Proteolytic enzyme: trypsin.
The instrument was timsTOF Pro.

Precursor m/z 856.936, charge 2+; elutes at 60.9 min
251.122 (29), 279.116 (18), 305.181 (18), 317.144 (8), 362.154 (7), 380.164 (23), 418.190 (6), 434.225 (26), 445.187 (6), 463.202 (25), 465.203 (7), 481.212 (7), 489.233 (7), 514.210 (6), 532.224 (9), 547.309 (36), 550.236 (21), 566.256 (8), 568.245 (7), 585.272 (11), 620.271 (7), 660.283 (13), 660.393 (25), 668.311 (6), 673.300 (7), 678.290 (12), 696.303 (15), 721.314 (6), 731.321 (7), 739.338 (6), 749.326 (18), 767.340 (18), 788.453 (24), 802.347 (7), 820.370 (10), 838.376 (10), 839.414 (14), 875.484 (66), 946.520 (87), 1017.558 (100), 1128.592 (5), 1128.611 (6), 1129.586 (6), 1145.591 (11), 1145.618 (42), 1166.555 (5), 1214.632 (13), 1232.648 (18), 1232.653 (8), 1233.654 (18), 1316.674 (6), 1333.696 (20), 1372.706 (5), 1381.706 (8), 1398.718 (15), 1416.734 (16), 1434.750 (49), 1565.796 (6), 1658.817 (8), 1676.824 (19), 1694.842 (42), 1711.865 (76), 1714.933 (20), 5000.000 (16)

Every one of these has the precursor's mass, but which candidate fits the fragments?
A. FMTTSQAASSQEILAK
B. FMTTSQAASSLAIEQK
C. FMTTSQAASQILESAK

C. Count the b and y ions that match: 16 for A, 16 for B and 21 for C.

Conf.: very high, 99%
Fragment ions: a2+ at 251.122; b2+ at 279.116; y3+ at 305.181; internal-TSQ at 317.144; b3-H2O+ at 362.154; b3+ at 380.164; y4+ at 434.225; b4-H2O+ at 463.202; b4+ at 481.212; y5+ at 547.309; b5-H2O+ at 550.236; b5+ at 568.245; y6+ at 660.393; a6+ at 668.311; b6-H2O+ at 678.290; b6+ at 696.303; b7-H2O+ at 749.326; b7+ at 767.340; y7+ at 788.453; b8-H2O+ at 820.370; b8+ at 838.376; y8+ at 875.484; y9+ at 946.520; y10+ at 1017.558; y11-NH3+ at 1128.592; y11-NH3+ isotope at 1129.586; y11+ at 1145.618; b11+ at 1166.555; y12-H2O+ at 1214.632; y12+ at 1232.648; y12+ isotope at 1233.654; y13-NH3+ at 1316.674; y13+ at 1333.696; y14-H2O+ at 1416.734; y14+ at 1434.750; y15+ at 1565.796